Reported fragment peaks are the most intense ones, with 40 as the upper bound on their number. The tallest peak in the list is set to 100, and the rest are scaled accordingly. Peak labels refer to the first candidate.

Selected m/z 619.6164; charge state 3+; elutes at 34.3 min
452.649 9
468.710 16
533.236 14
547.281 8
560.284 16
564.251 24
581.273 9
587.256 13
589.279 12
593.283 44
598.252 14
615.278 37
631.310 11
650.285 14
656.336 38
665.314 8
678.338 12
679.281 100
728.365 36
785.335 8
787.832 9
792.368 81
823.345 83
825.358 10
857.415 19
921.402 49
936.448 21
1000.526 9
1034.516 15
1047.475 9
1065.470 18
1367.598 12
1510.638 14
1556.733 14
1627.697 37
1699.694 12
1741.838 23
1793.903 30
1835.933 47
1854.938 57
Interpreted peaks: 564.251 (y4); 679.281 (y5); 792.368 (y6); 921.402 (y7); 823.345 (b7); 468.710 (b8++); 1065.470 (b9); 533.236 (b9++); 615.278 (y5-CH4SO); 728.365 (y6-CH4SO); 1047.475 (b9-H2O); 581.273 (b10-NH3++)
Putative peptide: TDKTM[+15.9949]TELEIDM[+15.9949]NQR, fairly high
Modifications: oxidation on M5 and oxidation on M12; Monoisotopic mass: 1855.8292 Da; Bonds covered: 5 of 14; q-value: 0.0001; Protein: Ubiquitin carboxyl-terminal hydrolase 5 (USP5, P45974); Location: 289-303

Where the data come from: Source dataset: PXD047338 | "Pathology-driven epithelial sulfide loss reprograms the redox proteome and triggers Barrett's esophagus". Derived from Homo sapiens. Conditions of this sample: material: esophageal biopsy. Digestion protease: trypsin. These spectra were measured on timsTOF Pro 2.